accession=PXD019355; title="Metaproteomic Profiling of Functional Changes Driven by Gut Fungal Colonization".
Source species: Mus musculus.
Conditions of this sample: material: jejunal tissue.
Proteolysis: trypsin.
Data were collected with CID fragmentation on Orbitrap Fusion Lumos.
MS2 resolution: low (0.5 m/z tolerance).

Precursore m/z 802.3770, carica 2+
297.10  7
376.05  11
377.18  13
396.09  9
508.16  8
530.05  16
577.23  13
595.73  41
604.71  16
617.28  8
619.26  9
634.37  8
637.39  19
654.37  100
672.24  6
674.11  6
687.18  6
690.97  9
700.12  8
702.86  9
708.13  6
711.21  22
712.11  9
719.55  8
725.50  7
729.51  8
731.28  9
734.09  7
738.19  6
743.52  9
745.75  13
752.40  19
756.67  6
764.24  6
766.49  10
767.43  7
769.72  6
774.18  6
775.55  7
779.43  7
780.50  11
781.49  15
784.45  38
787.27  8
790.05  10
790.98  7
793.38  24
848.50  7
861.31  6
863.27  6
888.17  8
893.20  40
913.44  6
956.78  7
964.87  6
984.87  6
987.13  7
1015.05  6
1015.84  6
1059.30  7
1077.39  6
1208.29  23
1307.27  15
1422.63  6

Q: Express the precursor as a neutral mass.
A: It is 1602.739 Da, since (m/z − 1.00728) × 2 gives that value.

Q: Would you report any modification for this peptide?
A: Yes, the peptide carries a TMT 6/10/11-plex tag on the N-terminus.

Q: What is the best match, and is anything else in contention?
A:
* [TMT6plex]-SFLGGDSPSMVDY [0.99]

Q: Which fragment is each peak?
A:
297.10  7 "y2"
376.05  11 "?"
377.18  13 "?"
396.09  9 "y3"
508.16  8 "?"
530.05  16 "?"
577.23  13 "b3"
595.73  41 "?"
604.71  16 "?"
617.28  8 "?"
619.26  9 "?"
634.37  8 "?"
637.39  19 "?"
654.37  100 "?"
672.24  6 "?"
674.11  6 "?"
687.18  6 "?"
690.97  9 "b5"
700.12  8 "?"
702.86  9 "?"
708.13  6 "?"
711.21  22 "y6"
712.11  9 "y6+i"
719.55  8 "?"
725.50  7 "?"
729.51  8 "?"
731.28  9 "?"
734.09  7 "?"
738.19  6 "?"
743.52  9 "?"
745.75  13 "?"
752.40  19 "?"
756.67  6 "?"
764.24  6 "?"
766.49  10 "?"
767.43  7 "?"
769.72  6 "?"
774.18  6 "?"
775.55  7 "?"
779.43  7 "?"
780.50  11 "?"
781.49  15 "?"
784.45  38 "?"
787.27  8 "?"
790.05  10 "?"
790.98  7 "?"
793.38  24 "precursor-18^2"
848.50  7 "?"
861.31  6 "?"
863.27  6 "?"
888.17  8 "?"
893.20  40 "b7"
913.44  6 "?"
956.78  7 "?"
964.87  6 "?"
984.87  6 "?"
987.13  7 "?"
1015.05  6 "?"
1015.84  6 "?"
1059.30  7 "b9-18"
1077.39  6 "b9"
1208.29  23 "b10"
1307.27  15 "b11"
1422.63  6 "b12"

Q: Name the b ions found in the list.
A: b3, b5, b7, b9, b10, b11 and b12.

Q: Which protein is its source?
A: Glutathione S-transferase omega-1 (Gsto1, O09131), residues 162 to 174.

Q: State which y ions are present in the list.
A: y2, y3 and y6.